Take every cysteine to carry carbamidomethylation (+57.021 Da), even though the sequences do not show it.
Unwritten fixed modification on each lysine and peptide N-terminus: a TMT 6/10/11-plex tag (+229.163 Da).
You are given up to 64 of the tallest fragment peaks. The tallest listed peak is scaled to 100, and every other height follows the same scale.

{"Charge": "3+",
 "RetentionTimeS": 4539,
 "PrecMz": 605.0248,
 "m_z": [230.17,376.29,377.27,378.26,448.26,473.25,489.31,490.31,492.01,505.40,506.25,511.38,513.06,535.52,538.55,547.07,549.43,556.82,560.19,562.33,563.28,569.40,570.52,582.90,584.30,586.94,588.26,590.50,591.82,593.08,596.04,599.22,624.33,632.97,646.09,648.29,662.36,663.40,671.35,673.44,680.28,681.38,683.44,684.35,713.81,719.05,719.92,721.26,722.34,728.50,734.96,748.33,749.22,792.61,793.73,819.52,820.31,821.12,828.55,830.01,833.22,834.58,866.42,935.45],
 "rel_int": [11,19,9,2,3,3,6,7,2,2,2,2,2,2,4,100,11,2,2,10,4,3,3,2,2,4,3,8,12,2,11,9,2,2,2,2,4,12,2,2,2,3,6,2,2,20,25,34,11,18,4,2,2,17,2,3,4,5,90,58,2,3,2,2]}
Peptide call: no peptide assigned

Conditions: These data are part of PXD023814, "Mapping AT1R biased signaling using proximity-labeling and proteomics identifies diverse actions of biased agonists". The biological material was derived from Homo sapiens. Sample details: material: cells (streptavidin-enriched proximity-labeled proteins); genotype: doxycycline-inducible AT1R-APEX overexpression; extract: biotin-streptavidin enrichment; method: TMT multiplexed labeling, Orbitrap. Proteolysis: trypsin. MS2 fragmentation method: CID. The fragment scans are low resolution (about ±0.5 m/z).